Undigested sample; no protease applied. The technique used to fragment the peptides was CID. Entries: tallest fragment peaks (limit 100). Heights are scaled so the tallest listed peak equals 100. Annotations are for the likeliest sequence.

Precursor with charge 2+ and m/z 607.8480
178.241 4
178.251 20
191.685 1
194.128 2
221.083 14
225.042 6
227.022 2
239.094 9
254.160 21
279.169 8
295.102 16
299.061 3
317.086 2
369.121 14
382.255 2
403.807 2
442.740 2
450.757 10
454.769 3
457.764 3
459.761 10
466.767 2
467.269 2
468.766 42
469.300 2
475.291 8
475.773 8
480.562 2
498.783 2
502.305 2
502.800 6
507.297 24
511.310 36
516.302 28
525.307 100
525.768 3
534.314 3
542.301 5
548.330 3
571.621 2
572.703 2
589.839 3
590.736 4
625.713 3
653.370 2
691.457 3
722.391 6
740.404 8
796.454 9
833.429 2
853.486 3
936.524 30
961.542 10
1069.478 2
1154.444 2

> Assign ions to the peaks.
y2 +IF	279.169
y4 +PV	475.291
y9	961.542
b2 +RP	254.160
b3 +K	382.255
b6 +PSS	653.370
b7 +S	740.404
b9 +PV	936.524
b9++	468.766
b10++ +I	525.307
b5-H2O	548.330
b7-H2O	722.391
b9-H2O++	459.761
b10-H2O++	516.302

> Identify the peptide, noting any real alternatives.
1) RPKPSSSPVIF (0.98)

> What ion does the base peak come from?
Assignment for m/z 525.307: b10++, i.e. the first 10 residues (RPKPSSSPVI), charge 2+.

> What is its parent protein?
Poly(rC)-binding protein 2 (PCBP2, Q15366), residues 183 to 193.

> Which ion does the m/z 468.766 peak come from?
Ion: b9++. m/z: 468.766. Corresponds to the first 9 residues (RPKPSSSPV), charge 2+.

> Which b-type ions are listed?
b2, b3, b6, b7, b9 and b10.